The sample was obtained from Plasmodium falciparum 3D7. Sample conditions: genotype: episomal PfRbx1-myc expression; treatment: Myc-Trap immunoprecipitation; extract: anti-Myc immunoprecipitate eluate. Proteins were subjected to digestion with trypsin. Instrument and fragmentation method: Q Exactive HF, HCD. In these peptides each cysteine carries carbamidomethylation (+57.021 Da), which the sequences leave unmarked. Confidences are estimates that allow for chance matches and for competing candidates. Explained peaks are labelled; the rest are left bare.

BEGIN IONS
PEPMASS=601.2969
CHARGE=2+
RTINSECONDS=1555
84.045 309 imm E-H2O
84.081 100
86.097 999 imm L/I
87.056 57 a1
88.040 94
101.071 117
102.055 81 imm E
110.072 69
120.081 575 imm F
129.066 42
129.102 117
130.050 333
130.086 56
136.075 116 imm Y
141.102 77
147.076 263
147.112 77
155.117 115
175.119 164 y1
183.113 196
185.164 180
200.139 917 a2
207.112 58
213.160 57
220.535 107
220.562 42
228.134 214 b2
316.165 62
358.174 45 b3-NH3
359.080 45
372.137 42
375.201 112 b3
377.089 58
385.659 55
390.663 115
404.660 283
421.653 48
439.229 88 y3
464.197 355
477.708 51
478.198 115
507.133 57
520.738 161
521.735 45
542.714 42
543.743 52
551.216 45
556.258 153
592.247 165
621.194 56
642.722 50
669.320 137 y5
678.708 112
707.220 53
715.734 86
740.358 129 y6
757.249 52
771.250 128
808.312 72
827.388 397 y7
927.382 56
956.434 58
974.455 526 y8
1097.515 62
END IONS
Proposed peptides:
* NLFSATEYTR	0.99
Modified residues: none; Formula: C53H80N14O18; Precursor mass error: +1.5 ppm; Backbone bonds with an ion: 6 of 9; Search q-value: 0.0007; Taxon: Plasmodium falciparum; Precursor neutral mass: 1200.579 Da